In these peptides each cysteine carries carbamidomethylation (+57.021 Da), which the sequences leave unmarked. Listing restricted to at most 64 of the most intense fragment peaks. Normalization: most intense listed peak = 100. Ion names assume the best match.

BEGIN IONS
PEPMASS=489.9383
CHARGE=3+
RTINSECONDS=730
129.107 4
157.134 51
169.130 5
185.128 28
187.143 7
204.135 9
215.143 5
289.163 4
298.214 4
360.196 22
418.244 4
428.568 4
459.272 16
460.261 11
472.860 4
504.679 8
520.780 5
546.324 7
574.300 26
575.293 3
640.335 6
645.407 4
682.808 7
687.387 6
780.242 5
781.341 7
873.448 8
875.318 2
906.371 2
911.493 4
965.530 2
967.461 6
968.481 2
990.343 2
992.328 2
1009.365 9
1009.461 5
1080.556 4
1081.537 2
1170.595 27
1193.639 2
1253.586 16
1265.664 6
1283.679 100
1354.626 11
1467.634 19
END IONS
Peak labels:
204.135 y2
546.324 y5
911.493 y8
1170.595 y10
1283.679 y11
185.128 b2
298.214 b3
1265.664 y11-H2O
157.134 a2
Candidate sequences:
1. AILMQEHVKVDGK (prob. 90%)
PTMs: none | Elemental formula: C64H110N18O19S | Precursor error: +1.0 ppm | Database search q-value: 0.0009 | Residues whose order the peaks leave open: A1-I2, M4-Q5, E6-V8, K9-D11, G12-K13

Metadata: Recorded for this sample: organism: Schwanniomyces etchellsii; strain: CECT 11406; material: yeast cells. The digestion used trypsin. The spectra were recorded on TripleTOF 6600+.